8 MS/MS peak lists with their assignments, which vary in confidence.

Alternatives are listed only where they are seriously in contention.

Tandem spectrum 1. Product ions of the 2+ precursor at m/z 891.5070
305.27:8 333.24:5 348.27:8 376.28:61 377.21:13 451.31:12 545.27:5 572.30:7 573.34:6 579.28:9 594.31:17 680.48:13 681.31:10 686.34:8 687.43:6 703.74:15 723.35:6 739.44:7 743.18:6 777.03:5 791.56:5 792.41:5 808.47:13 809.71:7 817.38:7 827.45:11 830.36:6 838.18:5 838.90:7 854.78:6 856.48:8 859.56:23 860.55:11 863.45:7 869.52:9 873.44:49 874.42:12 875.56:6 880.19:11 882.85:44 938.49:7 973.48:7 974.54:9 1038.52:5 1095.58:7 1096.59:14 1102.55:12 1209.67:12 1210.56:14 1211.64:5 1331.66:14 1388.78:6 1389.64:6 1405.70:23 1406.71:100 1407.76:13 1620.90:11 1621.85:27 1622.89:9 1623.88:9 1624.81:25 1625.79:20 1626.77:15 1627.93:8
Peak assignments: a1 (348.27), b1 (376.28), b1+i (377.21), y1 (451.31), b3 (572.30), y2 (579.28), y3 (680.48), b4 (687.43), y10^2 (703.74), y4-17 (791.56), y4 (808.47), a6 (817.38), b6-18 (827.45), parent-18^2 (882.85), b7 (974.54), y6 (1038.52), y7 (1095.58), b8 (1102.55), y8 (1210.56), y8+i (1211.64), b10 (1331.66), y10-18 (1388.78), y10-17 (1389.64), y10 (1406.71), y10+i (1407.76)
Assignment: (+304.21)-APVN(+0.98)GTEQTQK(+304.21), probability 60%; (+304.21)-APVNGTEQTQK(+304.21) at M+1, probability 25%; (+304.21)-APVNGTEQ(+0.98)TQK(+304.21), probability 5%
Taxon: Homo sapiens
Precursor neutral mass: 1780.999 Da

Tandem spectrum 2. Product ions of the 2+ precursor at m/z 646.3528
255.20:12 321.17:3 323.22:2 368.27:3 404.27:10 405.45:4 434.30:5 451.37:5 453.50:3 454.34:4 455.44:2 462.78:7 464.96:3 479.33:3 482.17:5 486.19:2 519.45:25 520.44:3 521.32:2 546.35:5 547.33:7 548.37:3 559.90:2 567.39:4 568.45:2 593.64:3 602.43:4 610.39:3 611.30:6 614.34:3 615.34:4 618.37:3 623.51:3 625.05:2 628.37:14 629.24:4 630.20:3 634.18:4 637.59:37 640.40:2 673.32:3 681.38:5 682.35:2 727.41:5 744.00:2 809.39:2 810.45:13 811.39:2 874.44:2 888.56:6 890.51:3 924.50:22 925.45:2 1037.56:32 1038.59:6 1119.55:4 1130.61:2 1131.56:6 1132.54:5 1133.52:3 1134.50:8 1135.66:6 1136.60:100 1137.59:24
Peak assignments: y2 (255.20), y3 (368.27), b1 (404.27), y4 (482.17), b2 (567.39), y5 (611.30), parent-18^2 (637.59), b3 (681.38), b3+i (682.35), b4 (810.45), b4+i (811.39), b5 (924.50), b5+i (925.45), b6 (1037.56), b6+i (1038.59), b7-17 (1119.55), b7 (1136.60), b7+i (1137.59)
Assignment: (+304.21)-VYNENLVH, probability 99%
Modifications: a TMTpro tag on the N-terminus
Chemical formula: C52[13C]7H91N13[15N]2O17
Theoretical neutral mass: 1290.6893 Da
Intensity explained: 59%
Bond coverage: 7 of 7
Taxon: Homo sapiens
Precursor neutral mass: 1290.691 Da
Cleavage: one end was not made by the enzyme

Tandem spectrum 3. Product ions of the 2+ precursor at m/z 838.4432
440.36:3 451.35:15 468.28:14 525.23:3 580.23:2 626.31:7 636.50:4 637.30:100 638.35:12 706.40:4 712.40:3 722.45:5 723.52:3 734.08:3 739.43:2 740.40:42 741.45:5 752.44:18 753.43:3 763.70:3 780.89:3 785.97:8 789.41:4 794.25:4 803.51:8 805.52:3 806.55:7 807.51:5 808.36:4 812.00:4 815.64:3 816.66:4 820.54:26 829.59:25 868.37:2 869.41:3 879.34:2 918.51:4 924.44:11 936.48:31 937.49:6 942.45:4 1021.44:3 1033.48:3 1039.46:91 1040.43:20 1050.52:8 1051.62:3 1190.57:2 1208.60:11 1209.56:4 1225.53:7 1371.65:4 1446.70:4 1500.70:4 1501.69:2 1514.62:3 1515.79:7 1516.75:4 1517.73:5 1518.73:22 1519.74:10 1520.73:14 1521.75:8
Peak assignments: a1 (440.36), y1 (451.35), b1 (468.28), b2 (525.23), y2 (580.23), b3 (626.31), y3 (637.30), y3+i (638.35), a4 (712.40), b4-18 (722.45), b4-18+i (723.52), b4 (740.40), b4+i (741.45), y4 (752.44), y4+i (753.43), b5-17 (820.54), parent-18^2 (829.59), y6-18 (918.51), b6 (924.44), y6 (936.48), y6+i (937.49), b7-18 (1021.44), y7-17 (1033.48), b7 (1039.46), b7+i (1040.43), y7 (1050.52), y7+i (1051.62), y9-18 (1190.57), y9 (1208.60), y9+i (1209.56), b9 (1225.53)
Assignment: (+304.21)-YGTNPSN(+0.98)GEK(+304.21), probability 99%
Modifications: a TMTpro tag on the N-terminus, deamidation on N7 and a TMTpro tag on K10
Chemical formula: C60[13C]14H116N14[15N]4O25
Theoretical neutral mass: 1674.8710 Da
Intensity explained: 74%
Bond coverage: 8 of 9
Taxon: Homo sapiens
Precursor neutral mass: 1674.872 Da

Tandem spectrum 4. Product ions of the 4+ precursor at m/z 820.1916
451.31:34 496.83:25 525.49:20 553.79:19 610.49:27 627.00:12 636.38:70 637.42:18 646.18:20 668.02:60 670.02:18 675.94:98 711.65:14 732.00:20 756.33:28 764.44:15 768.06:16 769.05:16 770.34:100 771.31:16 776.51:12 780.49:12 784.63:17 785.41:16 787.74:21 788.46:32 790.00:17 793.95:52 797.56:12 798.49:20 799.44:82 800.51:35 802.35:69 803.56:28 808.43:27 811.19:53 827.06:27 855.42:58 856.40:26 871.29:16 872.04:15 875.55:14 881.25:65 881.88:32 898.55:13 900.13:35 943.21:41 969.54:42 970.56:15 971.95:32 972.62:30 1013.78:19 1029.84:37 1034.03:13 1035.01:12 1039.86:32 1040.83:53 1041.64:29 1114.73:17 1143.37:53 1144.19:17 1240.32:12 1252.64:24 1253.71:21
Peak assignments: y1 (451.31), b6^2 (496.83), b7^2 (525.49), b8^2 (553.79), b9^2 (610.49), y9^2 (627.00), y3 (636.38), y3+i (637.42), b10^2 (668.02), b14^3 (675.94), b11^2 (711.65), b4 (756.33), b17^3 (770.34), b18^3 (793.95), y4 (799.44), y4+i (800.51), y18^3 (808.43), b5 (855.42), b5+i (856.40), b20^3 (881.25), y5 (898.55), b21^3 (900.13), y6 (969.54), y6+i (970.56), y13^2 (971.95), y14^2 (1029.84), y16^2 (1114.73), y17^2 (1143.37), y9 (1252.64), y9+i (1253.71)
Assignment: (+304.21)-NSSYVHGGLDSNGK(+304.21)PADAVYGQK(+304.21) at M+1, probability 85%; (+304.21)-NSSYVHGGLDSN(+0.98)GK(+304.21)PADAVYGQK(+304.21), probability 15%
Modifications: a TMTpro tag on the N-terminus, a TMTpro tag on K14 and a TMTpro tag on K23
Chemical formula: C125[13C]21H229N33[15N]6O45
Theoretical neutral mass: 3275.7356 Da
Intensity explained: 59%
Bond coverage: 15 of 22
Taxon: Homo sapiens
Precursor neutral mass: 3276.737 Da (M+1 peak)

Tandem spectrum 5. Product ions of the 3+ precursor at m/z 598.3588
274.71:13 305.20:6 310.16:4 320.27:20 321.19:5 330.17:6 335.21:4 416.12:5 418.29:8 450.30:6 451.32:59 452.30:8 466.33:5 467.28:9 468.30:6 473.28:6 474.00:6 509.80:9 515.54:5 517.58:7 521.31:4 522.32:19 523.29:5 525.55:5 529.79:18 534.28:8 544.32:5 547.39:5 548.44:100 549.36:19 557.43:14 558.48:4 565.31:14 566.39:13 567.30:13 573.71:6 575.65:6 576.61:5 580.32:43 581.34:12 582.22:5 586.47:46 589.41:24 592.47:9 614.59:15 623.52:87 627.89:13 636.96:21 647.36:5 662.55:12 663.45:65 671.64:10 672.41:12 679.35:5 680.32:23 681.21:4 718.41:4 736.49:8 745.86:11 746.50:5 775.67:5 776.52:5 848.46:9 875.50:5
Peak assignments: y2^2 (274.71), b4-18 (450.30), y1 (451.32), y1+i (452.30), b10^2 (509.80), y2 (548.44), y2+i (549.36), y8^2 (557.43), parent-18^3 (592.47), b12^2 (623.52), y3 (647.36), y10^2 (663.45), b6 (680.32), b6+i (681.21), b8 (848.46)
Assignment: NQQPVLPAGLQVPK(+304.21), probability 99%
Modifications: a TMTpro tag on K14
Chemical formula: C75[13C]7H138N20[15N]2O22
Theoretical neutral mass: 1792.0532 Da
Intensity explained: 47%
Bond coverage: 7 of 13
Taxon: Homo sapiens
Precursor neutral mass: 1792.055 Da

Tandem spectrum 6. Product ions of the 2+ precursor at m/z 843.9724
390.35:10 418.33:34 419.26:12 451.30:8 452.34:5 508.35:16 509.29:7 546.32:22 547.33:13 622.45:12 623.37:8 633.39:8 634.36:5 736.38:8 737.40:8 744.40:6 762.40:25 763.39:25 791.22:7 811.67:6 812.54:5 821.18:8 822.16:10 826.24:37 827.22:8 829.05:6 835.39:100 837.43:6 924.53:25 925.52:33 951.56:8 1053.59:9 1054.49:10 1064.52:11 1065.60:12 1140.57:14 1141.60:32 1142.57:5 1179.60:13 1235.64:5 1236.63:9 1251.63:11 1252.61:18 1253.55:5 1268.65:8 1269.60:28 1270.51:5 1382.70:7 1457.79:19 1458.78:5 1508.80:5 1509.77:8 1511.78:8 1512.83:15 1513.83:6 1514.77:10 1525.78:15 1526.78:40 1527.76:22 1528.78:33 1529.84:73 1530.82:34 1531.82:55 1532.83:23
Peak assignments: a1 (390.35), b1 (418.33), y1 (451.30), y2 (508.35), y2+i (509.29), b2 (546.32), y3 (622.45), b3 (633.39), y4 (736.38), b4-18 (744.40), b4 (762.40), parent-17^2 (835.39), y5 (837.43), y6 (924.53), y7 (1053.59), b7 (1064.52), y8 (1140.57), b9 (1235.64), y9-17 (1251.63), y9 (1268.65)
Assignment: (+304.21)-LQSESTNNGK(+304.21) at M+1, probability 98%
Modifications: a TMTpro tag on the N-terminus and a TMTpro tag on K10
Chemical formula: C58[13C]14H122N16[15N]4O25
Theoretical neutral mass: 1684.9241 Da
Intensity explained: 32%
Bond coverage: 9 of 9
Taxon: Homo sapiens
Precursor neutral mass: 1685.930 Da (M+1 peak)

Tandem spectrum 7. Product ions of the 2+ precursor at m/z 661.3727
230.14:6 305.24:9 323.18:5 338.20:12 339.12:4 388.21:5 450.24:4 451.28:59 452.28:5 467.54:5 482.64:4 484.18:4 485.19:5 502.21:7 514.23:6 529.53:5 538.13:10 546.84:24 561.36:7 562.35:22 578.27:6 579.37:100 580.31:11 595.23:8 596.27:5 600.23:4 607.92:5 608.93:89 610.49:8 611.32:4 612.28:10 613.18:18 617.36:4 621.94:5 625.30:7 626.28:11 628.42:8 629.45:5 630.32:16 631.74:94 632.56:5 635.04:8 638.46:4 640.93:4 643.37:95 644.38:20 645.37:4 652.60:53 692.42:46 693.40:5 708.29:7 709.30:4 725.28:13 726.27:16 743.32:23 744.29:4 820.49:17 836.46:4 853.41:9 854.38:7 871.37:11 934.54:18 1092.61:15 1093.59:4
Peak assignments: b2 (230.14), b4 (388.21), y1 (451.28), y1+i (452.28), b5-18 (484.18), b5-17 (485.19), b5 (502.21), y7^2 (546.84), y2-18 (561.36), y2-17 (562.35), y2 (579.37), y2+i (580.31), b6-18 (612.28), b6-17 (613.18), b6 (630.32), parent-18^2 (652.60), y3 (692.42), y3+i (693.40), b7-18 (725.28), b7-17 (726.27), b7 (743.32), b7+i (744.29), y4 (820.49), b8-18 (853.41), b8 (871.37), y5 (934.54), y7 (1092.61), y7+i (1093.59)
Assignment: TQGTNQIQK(+304.21), probability 99%
Modifications: a TMTpro tag on K9
Chemical formula: C49[13C]7H97N15[15N]2O19
Theoretical neutral mass: 1320.7322 Da
Intensity explained: 52%
Bond coverage: 6 of 8
Taxon: Homo sapiens
Precursor neutral mass: 1320.731 Da

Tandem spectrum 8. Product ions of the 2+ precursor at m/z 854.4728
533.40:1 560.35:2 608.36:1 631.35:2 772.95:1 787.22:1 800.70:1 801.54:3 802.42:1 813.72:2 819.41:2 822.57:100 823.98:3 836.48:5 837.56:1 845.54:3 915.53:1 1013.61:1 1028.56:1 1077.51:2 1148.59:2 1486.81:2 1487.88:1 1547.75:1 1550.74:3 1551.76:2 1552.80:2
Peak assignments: b3 (560.35), b4 (631.35), b6 (801.54), b6+i (802.42), parent-18^2 (845.54), b7 (915.53), b8 (1028.56), y10 (1077.51)
Assignment: (+304.21)-PSAAGINLM(+15.99)IGSTR, probability 90%
Modifications: a TMTpro tag on the N-terminus and oxidation on M9
Chemical formula: C66[13C]7H127N19[15N]2O23S
Theoretical neutral mass: 1706.9310 Da
Intensity explained: 10%
Bond coverage: 5 of 13
Taxon: Homo sapiens
Precursor neutral mass: 1706.931 Da

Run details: The sample is from Homo sapiens. The digest was prepared with trypsin. The spectra come from Q Exactive HF, and fragmentation was by CID. Fragment masses are of low resolution, good to about 0.5 m/z.